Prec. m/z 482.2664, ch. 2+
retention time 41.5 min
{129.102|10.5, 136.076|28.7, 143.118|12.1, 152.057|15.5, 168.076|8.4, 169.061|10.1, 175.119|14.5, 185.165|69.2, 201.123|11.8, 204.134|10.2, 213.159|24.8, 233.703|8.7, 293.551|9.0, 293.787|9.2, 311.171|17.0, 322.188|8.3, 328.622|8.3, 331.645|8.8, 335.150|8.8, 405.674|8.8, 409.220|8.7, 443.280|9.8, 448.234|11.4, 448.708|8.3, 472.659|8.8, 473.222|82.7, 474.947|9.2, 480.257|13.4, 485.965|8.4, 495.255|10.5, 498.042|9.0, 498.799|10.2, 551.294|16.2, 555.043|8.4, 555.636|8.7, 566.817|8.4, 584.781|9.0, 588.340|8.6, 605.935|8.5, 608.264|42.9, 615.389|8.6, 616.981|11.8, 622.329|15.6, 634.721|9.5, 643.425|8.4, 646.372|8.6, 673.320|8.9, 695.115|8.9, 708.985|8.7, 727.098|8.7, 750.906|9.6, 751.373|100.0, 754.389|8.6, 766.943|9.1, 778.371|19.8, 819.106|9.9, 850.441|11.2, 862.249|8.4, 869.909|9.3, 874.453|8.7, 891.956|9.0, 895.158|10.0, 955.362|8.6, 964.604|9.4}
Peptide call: LVEAAAAYR
Chance of being right: 99%
Formula: C43H70N12O13
Monoisotopic mass: 962.5185 Da
Explained intensity: 32%
Bond coverage: 7 of 8
Protein match: Uncharacterized protein (CHLRE_06g278225v5, A0A2K3DP68)
Taxon: Chlamydomonas reinhardtii
Observed mass: 962.518 Da
Residues the ladder does not order: A7-Y8
Peak identities: y1 = 175.12 | y3 = 409.22 | y4 = 480.26 | y5 = 551.29 | y6 = 622.33 | y7 = 751.37 | y8 = 850.44 | b2 = 213.16 | a2 = 185.17 | Imm-Y = 136.08

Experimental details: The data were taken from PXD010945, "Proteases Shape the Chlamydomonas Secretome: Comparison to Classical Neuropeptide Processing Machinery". Organism: Chlamydomonas reinhardtii. Proteins were digested with trypsin. For these measurements the instrument was Orbitrap Fusion.